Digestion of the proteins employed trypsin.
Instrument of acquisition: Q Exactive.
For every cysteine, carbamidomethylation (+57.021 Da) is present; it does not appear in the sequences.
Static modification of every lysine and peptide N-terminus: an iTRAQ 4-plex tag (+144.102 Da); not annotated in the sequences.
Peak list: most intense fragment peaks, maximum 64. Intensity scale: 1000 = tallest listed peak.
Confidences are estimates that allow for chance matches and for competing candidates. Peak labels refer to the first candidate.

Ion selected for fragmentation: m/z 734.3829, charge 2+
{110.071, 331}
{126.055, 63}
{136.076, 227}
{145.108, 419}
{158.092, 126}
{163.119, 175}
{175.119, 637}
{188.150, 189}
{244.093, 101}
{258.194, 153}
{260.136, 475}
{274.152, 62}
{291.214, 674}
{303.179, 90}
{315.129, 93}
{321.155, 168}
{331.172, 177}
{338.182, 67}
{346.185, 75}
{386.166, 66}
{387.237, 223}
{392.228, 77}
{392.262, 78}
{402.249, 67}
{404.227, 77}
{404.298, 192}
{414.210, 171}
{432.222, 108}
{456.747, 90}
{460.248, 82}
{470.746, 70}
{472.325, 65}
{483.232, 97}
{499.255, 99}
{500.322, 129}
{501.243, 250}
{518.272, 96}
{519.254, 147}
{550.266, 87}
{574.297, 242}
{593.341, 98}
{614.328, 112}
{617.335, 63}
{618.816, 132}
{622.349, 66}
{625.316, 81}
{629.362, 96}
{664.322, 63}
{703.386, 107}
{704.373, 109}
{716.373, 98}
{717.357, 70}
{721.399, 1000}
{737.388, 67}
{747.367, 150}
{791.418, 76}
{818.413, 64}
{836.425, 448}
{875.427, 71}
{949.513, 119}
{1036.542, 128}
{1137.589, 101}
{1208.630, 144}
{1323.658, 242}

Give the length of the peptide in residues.
It has 12 residues.

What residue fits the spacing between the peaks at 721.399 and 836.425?
Difference 115.026, in line with asparagine (N) with deamidation (residue mass 115.027).

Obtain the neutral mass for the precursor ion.
Subtract 1.00728 from the m/z and multiply the result by 2: 1466.751 Da.

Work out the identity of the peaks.
* 175.119 = y1
* 338.182 = y2
* 593.341 = y5
* 721.399 = y6
* 836.425 = y7
* 949.513 = y8
* 1036.542 = y9
* 1137.589 = y10
* 1208.630 = y11
* 260.136 = b1
* 331.172 = b2
* 432.222 = b3
* 519.254 = b4
* 747.367 = b6
* 875.427 = b7
* 158.092 = y1-NH3
* 321.155 = y2-NH3
* 704.373 = y6-NH3
* 414.210 = b3-H2O
* 501.243 = b4-H2O
* 614.328 = b5-H2O
* 303.179 = a2
* 404.227 = a3
* 244.093 = internal-N[Deamidated]Q
* 315.129 = internal-N[Deamidated]QA
* 386.166 = internal-N[Deamidated]QAA
* 136.076 = immonium Y
* 145.108 = tag ion

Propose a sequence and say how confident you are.
DATSLN[Deamidated]QAALYR 0.99

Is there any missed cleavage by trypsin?
No.

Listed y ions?
y1, y2, y5, y6, y7, y8, y9, y10 and y11.

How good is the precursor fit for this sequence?
m/z (calc) = 734.3816; error = +1.7 ppm.